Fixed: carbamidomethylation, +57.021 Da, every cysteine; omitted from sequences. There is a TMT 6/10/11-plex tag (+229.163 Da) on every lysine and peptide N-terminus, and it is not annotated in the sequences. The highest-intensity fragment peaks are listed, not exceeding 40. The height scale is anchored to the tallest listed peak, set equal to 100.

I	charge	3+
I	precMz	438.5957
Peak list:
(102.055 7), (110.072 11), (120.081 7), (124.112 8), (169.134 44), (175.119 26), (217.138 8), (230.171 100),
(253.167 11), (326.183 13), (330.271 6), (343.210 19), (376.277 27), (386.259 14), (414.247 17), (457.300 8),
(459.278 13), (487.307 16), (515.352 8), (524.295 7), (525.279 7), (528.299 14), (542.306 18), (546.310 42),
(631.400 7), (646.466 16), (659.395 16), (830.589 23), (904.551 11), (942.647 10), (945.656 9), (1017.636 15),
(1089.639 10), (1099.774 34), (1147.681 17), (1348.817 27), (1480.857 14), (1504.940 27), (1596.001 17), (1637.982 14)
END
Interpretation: ASASLLQAPAR
Est. probability: 0.99
Theoretical neutral mass: 1312.7666 Da | Precursor mass error: -1.0 ppm | Intensity explained: 41% | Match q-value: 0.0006 | Species: Homo sapiens | Neutral mass: 1312.765 Da
Explained peaks:
230.17 → intact tag
546.31 → b4
175.12 → y1
343.21 → y3
542.31 → y5
414.25 → y4
659.40 → b5
528.30 → b4-H2O
459.28 → b3
326.18 → y3-NH3
631.40 → a5
525.28 → y5-NH3

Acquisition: The sample comes from Homo sapiens. Digested with trypsin. What were the spectra measured on? Q Exactive HF-X. The software merged each recognised isotope cluster into one peak at charge 1.